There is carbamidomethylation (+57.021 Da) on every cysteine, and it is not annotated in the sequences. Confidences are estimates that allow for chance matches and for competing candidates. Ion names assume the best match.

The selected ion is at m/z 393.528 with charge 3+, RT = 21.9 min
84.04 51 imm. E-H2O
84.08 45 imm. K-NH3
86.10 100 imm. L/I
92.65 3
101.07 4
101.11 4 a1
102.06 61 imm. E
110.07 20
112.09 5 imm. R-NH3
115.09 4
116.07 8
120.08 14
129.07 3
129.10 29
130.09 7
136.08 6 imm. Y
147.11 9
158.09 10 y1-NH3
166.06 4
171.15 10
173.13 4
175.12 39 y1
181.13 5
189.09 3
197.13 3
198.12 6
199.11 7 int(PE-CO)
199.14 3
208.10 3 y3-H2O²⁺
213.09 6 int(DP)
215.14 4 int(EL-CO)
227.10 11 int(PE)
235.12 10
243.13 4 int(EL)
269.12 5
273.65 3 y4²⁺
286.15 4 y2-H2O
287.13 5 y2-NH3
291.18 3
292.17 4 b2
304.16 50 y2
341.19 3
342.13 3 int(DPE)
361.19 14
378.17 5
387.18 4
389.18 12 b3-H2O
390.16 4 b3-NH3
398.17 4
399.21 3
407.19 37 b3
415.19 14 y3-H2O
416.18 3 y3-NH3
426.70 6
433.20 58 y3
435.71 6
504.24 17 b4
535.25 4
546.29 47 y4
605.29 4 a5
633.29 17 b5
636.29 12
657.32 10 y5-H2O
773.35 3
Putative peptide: KYDPELEER
Conf.: firm, 99%
Mods: none; Explained intensity: 74%; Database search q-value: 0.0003

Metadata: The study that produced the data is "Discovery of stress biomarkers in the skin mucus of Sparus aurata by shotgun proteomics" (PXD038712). Biological source: Sparus aurata. Recorded for this sample: material: skin mucus; treatment: hypoxia. Protease: trypsin. The instrument in this experiment was Q Exactive.